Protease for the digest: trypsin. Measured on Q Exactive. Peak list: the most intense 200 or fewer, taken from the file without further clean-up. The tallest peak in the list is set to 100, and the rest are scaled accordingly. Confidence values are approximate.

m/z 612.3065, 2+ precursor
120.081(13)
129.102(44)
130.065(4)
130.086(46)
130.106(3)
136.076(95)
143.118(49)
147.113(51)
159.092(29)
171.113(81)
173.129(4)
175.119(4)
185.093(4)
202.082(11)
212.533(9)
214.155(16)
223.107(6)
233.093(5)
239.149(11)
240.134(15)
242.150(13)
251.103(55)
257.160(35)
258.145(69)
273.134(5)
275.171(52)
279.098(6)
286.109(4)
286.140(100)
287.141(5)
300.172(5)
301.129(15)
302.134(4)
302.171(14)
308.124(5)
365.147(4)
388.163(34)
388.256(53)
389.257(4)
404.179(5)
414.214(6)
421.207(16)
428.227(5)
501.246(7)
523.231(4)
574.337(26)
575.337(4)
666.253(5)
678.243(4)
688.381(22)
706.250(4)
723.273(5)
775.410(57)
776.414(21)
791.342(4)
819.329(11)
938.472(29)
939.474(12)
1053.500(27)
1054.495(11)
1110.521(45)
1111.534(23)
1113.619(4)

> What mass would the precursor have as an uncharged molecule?
Using (m/z − 1.00728) × 2, the mass is 1222.598 Da.

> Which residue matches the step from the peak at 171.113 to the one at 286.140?
The residue matching the gap of 115.027 is aspartate (D), residue mass 115.027.

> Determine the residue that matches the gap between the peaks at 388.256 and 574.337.
Delta = 186.081; match: tryptophan (W) (residue mass 186.079).

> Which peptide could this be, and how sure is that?
LGDYSNWLQK - 99%

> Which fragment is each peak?
y1-H2O = 129.102, y1-NH3 = 130.086, y1-H2O isotope = 130.106, imm(Y) = 136.076, a2 = 143.118, y1 = 147.113, imm(W) = 159.092, b2 = 171.113, internal SN = 202.082, internal LQ-CO = 214.155, internal YS-CO = 223.107, internal YS-H2O = 233.093, internal LQ = 242.150, internal YS = 251.103, y2-H2O = 257.160, a3 = 258.145, internal NW-CO = 273.134, y2 = 275.171, internal DY = 279.098, b3 = 286.140, b3 isotope = 287.141, internal WL = 300.172, internal NW = 301.129, internal NW isotope = 302.134, internal YSN = 365.147, internal SNW = 388.163, y3 = 388.256, y3 isotope = 389.257, internal NWL = 414.214, internal WLQ = 428.227, internal SNWL = 501.246, y4 = 574.337, y4 isotope = 575.337, y5 = 688.381, y6 = 775.410, y6 isotope = 776.414, b7-NH3 = 819.329, y7 = 938.472, y7 isotope = 939.474, y8 = 1053.500, y8 isotope = 1054.495, y9 = 1110.521, y9 isotope = 1111.534

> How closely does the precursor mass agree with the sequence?
Taking 612.3064 as the calculated m/z, the error equals +0.2 ppm.

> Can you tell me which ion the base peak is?
m/z 286.140 corresponds to b3, i.e. the first 3 residues (LGD), charge 1+.

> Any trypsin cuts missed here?
None.